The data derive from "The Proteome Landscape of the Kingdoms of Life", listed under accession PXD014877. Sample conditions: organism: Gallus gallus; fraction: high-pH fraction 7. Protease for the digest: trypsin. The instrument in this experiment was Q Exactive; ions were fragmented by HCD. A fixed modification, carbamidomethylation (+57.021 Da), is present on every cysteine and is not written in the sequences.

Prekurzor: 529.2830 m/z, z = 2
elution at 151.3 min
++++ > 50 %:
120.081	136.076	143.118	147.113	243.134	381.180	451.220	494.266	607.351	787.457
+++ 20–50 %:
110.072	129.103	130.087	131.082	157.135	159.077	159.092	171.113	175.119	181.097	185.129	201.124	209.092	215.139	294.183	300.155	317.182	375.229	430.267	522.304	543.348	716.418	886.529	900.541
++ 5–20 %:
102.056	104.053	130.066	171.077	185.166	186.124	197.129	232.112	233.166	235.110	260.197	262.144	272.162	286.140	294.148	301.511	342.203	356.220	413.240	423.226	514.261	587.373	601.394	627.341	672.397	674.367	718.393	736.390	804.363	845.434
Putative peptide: [Gln->pyro-Glu]-QPIELLSM[Oxidation]K (prob. 0.50); [Gln->pyro-Glu]-QPLELLSM[Oxidation]K (prob. 0.50)
Precursor neutral mass: 1056.551 Da
Marked peaks (top candidate): [(102.056, "imm E"), (104.053, "imm M"), (129.103, "y1-H2O"), (130.087, "y1-NH3"), (147.113, "y1"), (181.097, "a2"), (209.092, "b2"), (294.148, "y2"), (294.183, "a3"), (317.182, "y3-CH4SO"), (356.220, "int. IEL"), (381.180, "y3"), (423.226, "a4"), (430.267, "y4-CH4SO"), (451.220, "b4"), (494.266, "y4"), (543.348, "y5-CH4SO"), (607.351, "y5"), (672.397, "y6-CH4SO"), (736.390, "y6")]